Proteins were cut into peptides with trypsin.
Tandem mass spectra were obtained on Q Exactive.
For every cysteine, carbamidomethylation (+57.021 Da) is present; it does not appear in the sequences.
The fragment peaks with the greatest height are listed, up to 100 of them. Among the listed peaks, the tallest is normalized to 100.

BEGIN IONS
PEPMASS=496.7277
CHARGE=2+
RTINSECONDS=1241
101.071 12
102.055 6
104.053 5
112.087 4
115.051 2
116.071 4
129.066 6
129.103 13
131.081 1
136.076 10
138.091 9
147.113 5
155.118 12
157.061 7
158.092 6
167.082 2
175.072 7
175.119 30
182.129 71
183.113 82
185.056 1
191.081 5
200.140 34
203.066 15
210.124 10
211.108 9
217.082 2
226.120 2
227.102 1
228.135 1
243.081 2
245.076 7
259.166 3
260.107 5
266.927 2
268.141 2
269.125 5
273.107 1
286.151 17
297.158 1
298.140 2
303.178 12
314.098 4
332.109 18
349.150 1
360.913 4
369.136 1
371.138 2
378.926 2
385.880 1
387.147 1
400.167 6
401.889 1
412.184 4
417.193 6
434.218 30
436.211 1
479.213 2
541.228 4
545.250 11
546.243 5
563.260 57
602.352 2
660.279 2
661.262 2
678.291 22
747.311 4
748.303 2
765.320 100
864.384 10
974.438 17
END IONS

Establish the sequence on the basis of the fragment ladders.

The precursor has m/z 496.7277 and charge 2+, which gives a neutral mass of 991.441 Da.

For the y series, read from the C-terminus and start from water plus a proton (19.018):
y1 175.119: +156.101 = R
y2 303.178: +128.059 = Q
y3 434.218: +131.040 = M
y4 563.260: +129.042 = E
y5 678.291: +115.031 = D
y6 765.320: +87.029 = S
y7 864.384: +99.064 = V
Subtracting the last y ion from MH+: 128.06 = Q

So the match is QVSDEMQR, and its mass works out to 991.439 Da.

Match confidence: very strong
Explained peaks: 765.320 y_6 | 563.260 y_4 | 200.140 a_2 | 434.218 y_3 | 175.119 y_1 | 678.291 y_5 | 332.109 int. SDE | 286.151 y_2-NH3 | 203.066 int. SD | 101.071 a_1 | 303.178 y_2 | 545.250 y_4-H2O | 864.384 y_7 | 210.124 b_2-H2O | 211.108 b_2-NH3 | 175.072 int. SD-CO | 245.076 int. DE | 158.092 y_1-NH3 | 417.193 y_3-NH3 | 102.055 imm(E) | 104.053 imm(M) | 260.107 int. MQ | 412.184 b_4-H2O | 112.087 imm(R-NH3) | 747.311 y_6-H2O | 314.098 int. SDE-H2O | 541.228 b_5-H2O | 298.140 b_3-NH3 | 660.279 y_5-H2O | 661.262 y_5-NH3 | 217.082 int. DE-CO | 185.056 int. SD-H2O | 228.135 b_2 | 297.158 b_3-H2O